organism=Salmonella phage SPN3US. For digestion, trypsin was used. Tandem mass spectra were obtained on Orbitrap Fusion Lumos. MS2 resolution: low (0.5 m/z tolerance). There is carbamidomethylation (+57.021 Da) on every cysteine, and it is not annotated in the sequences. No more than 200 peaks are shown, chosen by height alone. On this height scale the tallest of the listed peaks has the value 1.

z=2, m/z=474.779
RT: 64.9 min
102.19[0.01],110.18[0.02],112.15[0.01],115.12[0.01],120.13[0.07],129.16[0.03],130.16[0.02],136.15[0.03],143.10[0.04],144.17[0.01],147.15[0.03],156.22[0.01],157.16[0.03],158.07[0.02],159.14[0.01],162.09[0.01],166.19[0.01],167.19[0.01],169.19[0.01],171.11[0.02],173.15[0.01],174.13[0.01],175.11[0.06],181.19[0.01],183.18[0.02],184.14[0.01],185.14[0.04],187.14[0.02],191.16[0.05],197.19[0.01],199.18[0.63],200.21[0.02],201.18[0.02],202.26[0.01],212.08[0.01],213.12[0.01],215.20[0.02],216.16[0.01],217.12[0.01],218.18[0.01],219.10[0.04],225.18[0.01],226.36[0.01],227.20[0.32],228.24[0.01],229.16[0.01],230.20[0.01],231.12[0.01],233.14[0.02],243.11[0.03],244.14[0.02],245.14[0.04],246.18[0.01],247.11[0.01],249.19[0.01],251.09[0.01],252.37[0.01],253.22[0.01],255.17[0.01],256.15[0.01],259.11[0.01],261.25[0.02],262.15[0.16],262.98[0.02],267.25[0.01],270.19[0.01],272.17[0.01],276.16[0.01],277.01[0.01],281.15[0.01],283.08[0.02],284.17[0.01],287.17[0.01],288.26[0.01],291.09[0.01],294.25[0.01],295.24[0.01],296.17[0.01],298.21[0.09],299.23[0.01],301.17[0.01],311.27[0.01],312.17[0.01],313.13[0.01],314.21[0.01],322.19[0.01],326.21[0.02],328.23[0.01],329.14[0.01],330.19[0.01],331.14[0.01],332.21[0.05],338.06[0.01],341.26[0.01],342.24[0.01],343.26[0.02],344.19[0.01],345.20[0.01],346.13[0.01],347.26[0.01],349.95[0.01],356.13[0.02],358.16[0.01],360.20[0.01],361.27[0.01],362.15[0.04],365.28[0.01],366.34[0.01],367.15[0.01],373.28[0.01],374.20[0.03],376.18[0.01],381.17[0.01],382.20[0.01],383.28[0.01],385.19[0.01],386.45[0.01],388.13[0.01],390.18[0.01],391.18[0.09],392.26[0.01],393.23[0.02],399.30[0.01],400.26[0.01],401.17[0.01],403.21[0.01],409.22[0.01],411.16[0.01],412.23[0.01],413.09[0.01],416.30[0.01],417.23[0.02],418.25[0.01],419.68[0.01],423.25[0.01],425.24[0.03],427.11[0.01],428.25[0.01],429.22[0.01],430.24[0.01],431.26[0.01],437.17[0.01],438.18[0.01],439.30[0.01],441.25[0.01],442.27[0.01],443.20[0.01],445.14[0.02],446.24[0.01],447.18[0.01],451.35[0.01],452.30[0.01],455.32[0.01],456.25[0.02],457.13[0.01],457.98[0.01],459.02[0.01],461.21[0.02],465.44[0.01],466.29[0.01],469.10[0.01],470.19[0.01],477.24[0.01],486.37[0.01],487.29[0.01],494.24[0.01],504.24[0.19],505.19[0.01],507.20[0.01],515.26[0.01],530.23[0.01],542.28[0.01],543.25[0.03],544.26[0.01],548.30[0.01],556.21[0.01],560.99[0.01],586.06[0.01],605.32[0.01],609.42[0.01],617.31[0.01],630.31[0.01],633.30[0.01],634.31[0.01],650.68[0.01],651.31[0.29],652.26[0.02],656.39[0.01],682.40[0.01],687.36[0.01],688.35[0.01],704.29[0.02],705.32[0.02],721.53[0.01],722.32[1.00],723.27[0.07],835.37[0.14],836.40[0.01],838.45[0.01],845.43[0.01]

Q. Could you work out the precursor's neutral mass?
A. 947.543 Da, which is the difference m/z − 1.00728 multiplied by 2.

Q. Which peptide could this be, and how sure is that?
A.
1) LLAFLESR (99%)

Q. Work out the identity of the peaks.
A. 120.13 is F immonium; 157.16 is y(1)-H2O; 175.11 is y(1); 199.18 is a(2); 227.20 is b(2); 245.14 is y(2)-NH3; 262.15 is y(2); 298.21 is b(3); 374.20 is y(3)-NH3; 391.18 is y(3); 392.26 is y(3) 13C; 504.24 is y(4); 505.19 is y(4) 13C; 651.31 is y(5); 652.26 is y(5) 13C; 704.29 is y(6)-H2O; 722.32 is y(6); 723.27 is y(6) 13C; 835.37 is y(7); 836.40 is y(7) 13C

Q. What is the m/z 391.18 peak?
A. Ion: y(3). m/z: 391.18. Corresponds to the last 3 residues (ESR), charge 1+.

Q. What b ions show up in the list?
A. b2 and b3.